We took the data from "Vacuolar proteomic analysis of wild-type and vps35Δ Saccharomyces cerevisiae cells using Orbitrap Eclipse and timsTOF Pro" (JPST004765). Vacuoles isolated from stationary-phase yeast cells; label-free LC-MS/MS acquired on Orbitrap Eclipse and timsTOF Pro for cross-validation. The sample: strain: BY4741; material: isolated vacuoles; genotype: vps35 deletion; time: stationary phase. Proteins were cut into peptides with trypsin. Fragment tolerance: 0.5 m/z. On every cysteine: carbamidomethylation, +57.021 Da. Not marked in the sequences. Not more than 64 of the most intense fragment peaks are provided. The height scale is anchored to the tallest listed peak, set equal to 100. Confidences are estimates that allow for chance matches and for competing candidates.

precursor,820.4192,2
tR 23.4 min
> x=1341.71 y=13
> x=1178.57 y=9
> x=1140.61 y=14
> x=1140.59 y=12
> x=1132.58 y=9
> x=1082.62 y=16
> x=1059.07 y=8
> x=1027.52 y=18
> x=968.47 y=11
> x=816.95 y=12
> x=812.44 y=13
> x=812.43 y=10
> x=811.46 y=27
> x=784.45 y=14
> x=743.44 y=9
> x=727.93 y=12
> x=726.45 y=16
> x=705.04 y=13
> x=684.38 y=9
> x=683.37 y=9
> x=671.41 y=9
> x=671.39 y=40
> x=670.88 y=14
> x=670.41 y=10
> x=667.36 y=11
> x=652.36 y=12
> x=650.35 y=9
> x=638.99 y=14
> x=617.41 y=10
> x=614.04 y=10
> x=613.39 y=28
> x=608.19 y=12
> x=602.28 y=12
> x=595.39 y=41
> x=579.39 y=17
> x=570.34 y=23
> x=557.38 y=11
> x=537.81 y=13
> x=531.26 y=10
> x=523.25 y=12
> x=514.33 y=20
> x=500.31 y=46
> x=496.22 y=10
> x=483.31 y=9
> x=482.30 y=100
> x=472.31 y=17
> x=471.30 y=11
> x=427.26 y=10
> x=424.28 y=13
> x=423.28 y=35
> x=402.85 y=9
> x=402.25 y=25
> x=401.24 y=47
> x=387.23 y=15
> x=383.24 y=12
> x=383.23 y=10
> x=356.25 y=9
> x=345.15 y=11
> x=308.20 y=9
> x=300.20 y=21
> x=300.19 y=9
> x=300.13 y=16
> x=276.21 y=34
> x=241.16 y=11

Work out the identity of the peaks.
mz,ion
276.21,y2 +TR
423.28,y3 +F
570.34,y4 +F
1027.52,y8
514.33,y8 2+
1140.61,y9 +L
670.88,y11 2+ +TV
300.20,b3 +GEL
401.24,b4 +T
500.31,b5 +V
613.39,b6 +L
652.36,y5-NH3
383.24,b4-H2O
482.30,b5-H2O
595.39,b6-H2O
472.31,a5
811.46,precursor-H2O 2+
424.28,y3 isotope
483.31,b5-H2O isotope

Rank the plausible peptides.
GELTVLEDNVFFTR [very high, 98%]